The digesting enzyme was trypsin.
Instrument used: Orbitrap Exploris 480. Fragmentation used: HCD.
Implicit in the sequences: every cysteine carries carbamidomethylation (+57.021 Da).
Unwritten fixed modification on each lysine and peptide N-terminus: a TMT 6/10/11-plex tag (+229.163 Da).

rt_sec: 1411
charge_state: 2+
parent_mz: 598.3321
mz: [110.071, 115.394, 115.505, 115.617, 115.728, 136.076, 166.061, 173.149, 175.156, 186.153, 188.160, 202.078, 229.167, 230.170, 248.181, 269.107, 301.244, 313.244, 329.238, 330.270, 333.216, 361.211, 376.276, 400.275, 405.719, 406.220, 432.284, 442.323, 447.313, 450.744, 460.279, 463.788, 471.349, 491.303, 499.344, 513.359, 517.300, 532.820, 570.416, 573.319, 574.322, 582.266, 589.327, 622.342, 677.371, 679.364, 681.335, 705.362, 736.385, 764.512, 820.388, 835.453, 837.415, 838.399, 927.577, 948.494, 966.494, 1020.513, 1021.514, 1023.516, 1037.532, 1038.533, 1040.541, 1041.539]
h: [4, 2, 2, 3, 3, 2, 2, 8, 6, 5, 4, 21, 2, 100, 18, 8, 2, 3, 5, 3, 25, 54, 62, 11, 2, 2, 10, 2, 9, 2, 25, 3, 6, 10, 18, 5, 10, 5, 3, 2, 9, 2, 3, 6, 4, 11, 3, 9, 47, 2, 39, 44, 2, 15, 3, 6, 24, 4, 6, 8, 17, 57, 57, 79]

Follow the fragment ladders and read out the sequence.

Neutral precursor mass: 1194.650 Da, from m/z 598.3321 at charge 2+.

Starting from water plus a proton (19.018), the y series reads from the C-terminus:
y1 376.276: +357.258 = K(+229.16)
y2 491.303: +115.027 = D
y3 622.342: +131.039 = M
y4 679.364: +57.022 = G
y5 736.385: +57.021 = G
y6 835.453: +99.068 = V
Subtract the last y ion from the whole peptide (MH+): 360.20 = M with the terminal +229.16

Start at 1.007 (a proton) and follow the b series from the N-terminus:
b1 361.211: +360.204 = M with the terminal +229.16
b2 460.279: +99.068 = V
b3 517.300: +57.021 = G
b4 574.322: +57.022 = G
b5 705.362: +131.040 = M
b6 820.388: +115.026 = D
MH+ - H2O - last b ion: 357.26 = K(+229.16)

Matched to MVGGMDK, 1194.651 Da calc.

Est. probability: 99%
Annotation: 230.170 [cleaved tag], 333.216 [a1], 361.211 [b1], 376.276 [y1], 432.284 [a2], 460.279 [b2], 491.303 [y2], 517.300 [b3], 574.322 [b4], 589.327 [p-H2O++], 622.342 [y3], 677.371 [a5], 679.364 [y4], 705.362 [b5], 736.385 [y5], 820.388 [b6], 835.453 [y6]